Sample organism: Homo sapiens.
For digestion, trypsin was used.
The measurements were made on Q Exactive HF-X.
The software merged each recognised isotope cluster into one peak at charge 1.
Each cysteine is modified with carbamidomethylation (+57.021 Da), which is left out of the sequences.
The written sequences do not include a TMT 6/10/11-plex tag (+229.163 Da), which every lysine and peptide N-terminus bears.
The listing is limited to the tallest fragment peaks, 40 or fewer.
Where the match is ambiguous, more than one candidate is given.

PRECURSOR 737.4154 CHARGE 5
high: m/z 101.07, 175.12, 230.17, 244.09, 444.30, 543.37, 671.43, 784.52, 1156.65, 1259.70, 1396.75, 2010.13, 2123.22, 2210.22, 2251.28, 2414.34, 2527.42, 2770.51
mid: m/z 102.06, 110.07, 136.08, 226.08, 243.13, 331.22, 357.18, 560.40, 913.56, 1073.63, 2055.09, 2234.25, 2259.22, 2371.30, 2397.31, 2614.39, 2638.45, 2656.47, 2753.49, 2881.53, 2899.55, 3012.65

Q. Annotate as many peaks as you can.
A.
m/z 2414.34: y16
m/z 671.43: b4
m/z 543.37: b3
m/z 444.30: b2
m/z 2527.42: y17
m/z 230.17: intact tag
m/z 2770.51: y19
m/z 1396.75: y10
m/z 784.52: b5
m/z 1259.70: y9
m/z 1156.65: b8
m/z 2251.28: y15
m/z 2123.22: y14
m/z 101.07: imm Q
m/z 2010.13: y13
m/z 244.09: int EN
m/z 175.12: y1
m/z 136.08: imm Y
m/z 913.56: b6
m/z 102.06: imm E
m/z 2656.47: y18
m/z 2899.55: y20
m/z 2397.31: y16-NH3
m/z 110.07: imm H
m/z 1073.63: y7
m/z 2753.49: y19-NH3
m/z 2881.53: y20-H2O
m/z 331.22: b1
m/z 2234.25: y15-NH3
m/z 226.08: int EN-H2O
m/z 2638.45: y18-H2O
m/z 357.18: int LEN
m/z 3012.65: y21
m/z 243.13: int LE

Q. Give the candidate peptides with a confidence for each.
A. TIVQLENEIYQIKQQHGEANKENIR (prob. 0.99)

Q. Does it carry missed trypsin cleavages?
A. 2 skipped, after K13 and K21.

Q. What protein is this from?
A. Pre-mRNA-splicing factor SPF27 (BCAS2, O75934), residues 198 to 222.